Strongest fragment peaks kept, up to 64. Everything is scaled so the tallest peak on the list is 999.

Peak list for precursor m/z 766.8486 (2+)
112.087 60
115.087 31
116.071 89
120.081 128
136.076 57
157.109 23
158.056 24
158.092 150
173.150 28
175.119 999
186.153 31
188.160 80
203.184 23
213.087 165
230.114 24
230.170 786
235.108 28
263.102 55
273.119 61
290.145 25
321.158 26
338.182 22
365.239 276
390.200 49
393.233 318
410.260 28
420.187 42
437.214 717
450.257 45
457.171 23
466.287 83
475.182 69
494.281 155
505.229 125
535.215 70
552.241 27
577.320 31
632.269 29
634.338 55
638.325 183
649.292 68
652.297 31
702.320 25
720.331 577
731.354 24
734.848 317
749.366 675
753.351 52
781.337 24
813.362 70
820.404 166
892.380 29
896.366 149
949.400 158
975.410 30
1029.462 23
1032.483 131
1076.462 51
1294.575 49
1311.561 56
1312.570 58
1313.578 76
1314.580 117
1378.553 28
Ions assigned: 175.119 y1, 290.145 y2, 437.214 y3, 552.241 y4, 649.292 y5, 720.331 y6, 892.380 y8, 393.233 b1, 494.281 b2, 813.362 b5, 157.109 y1-H2O, 158.092 y1-NH3, 273.119 y2-NH3, 420.187 y3-NH3, 535.215 y4-NH3, 632.269 y5-NH3, 702.320 y6-H2O, 975.410 y9-CH4SO, 1076.462 y10-CH4SO, 577.320 b3-CH4SO, 634.338 b4-CH4SO, 749.366 b5-CH4SO, 820.404 b6-CH4SO, 1032.483 b8-CH4SO, 1294.575 b10-CH4SO, 365.239 a1, 466.287 a2, 734.848 p-CH4SO++, 213.087 PD internal, 235.108 DF-CO internal, 263.102 DF internal, 475.182 PDFD internal, 112.087 imm. R-NH3, 120.081 imm. F, 136.076 imm. Y, 230.170 whole tag
Best match: [+229.1629]-YTM[+15.9949]GDAPDFDR, near certain
Mods: a TMT 6/10/11-plex tag on the N-terminus and oxidation on M3; Elemental formula: C63[13C]4H98N15[15N]O23S; Calculated monoisotopic mass: 1531.6816 Da; Mass error: +0.7 ppm; Cleavages seen: 9 of 10; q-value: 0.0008; Stretches of unproven order: G4-D5
Probably co-isolated: [+229.1629]-C[+57.0215]DFEDTAQYR, 2+, precursor 767.35. Ions: 338.182 y2, 505.229 b2, 638.325 y5, 652.297 b3, 753.351 y6, 781.337 b4, 896.366 b5, 1029.462 y8

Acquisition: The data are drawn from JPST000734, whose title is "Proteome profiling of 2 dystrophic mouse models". The sample analysed here came from Mus musculus. Recorded for this sample: strain: C57BL/6 background; material: tibialis anterior muscle; health: mixed: healthy and Duchenne muscular dystrophy models; time: 80 weeks of age; multiplexed genotypes: wild type, mdx, mdx52 (3 mice each); fraction: IEF fraction 13. Proteolytic enzyme: trypsin. Acquisition details: instrument Q Exactive, fragmentation HCD.